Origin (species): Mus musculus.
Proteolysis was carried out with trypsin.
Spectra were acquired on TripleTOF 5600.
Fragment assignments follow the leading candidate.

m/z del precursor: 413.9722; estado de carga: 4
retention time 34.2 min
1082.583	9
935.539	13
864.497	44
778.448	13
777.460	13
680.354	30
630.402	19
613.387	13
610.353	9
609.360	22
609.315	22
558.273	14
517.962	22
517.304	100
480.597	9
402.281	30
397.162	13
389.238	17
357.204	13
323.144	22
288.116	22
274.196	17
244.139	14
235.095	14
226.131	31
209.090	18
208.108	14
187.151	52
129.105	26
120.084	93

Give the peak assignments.
402.281 → y3+
517.304 → y4+
630.402 → y5+
777.460 → y6+
389.238 → y6++
864.497 → y7+
935.539 → y8+
1082.583 → y9+
120.084 → F immonium

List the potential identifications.
1. TLNNQFASFIDKVR [99%]

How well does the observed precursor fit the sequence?
The m/z calculates to 413.9743, so the error is -5.1 ppm.